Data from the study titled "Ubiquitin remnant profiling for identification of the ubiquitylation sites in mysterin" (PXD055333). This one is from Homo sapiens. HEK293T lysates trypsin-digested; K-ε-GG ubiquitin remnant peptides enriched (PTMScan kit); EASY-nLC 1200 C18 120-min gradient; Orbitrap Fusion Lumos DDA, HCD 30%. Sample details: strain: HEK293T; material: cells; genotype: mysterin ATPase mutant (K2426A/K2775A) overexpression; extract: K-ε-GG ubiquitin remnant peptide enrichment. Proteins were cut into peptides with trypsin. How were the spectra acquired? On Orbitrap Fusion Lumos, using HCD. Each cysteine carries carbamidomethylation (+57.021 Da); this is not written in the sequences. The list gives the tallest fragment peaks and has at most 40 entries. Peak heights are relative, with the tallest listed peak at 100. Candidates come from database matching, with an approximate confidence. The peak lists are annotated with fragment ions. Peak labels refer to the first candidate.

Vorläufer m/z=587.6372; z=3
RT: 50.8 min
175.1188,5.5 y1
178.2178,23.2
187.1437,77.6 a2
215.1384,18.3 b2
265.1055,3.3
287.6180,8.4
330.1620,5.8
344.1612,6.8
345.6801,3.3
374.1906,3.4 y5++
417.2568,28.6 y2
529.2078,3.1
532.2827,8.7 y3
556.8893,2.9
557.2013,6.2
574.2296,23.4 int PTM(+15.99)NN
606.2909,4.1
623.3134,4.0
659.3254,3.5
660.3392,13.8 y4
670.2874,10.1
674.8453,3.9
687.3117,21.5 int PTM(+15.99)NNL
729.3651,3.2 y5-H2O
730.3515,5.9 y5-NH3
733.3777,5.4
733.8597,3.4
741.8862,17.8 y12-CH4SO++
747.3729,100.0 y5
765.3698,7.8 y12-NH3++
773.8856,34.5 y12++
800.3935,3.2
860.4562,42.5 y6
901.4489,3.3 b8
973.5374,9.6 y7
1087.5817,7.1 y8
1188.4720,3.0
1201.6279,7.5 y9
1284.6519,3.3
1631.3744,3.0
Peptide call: TLPTM(+15.99)NNLISQDK(+114.04)R
Conf.: confident, 99%
Formula: C72H125N23O26S
Calculated mass: 1759.8887 Da
Precursor error: +0.6 ppm
Bond coverage: 10 of 13
Source protein: E3 ubiquitin-protein ligase RNF213 (RNF213, Q63HN8)
Precursor neutral mass: 1759.890 Da
Stretches of unproven order: T1-L2, P3-M5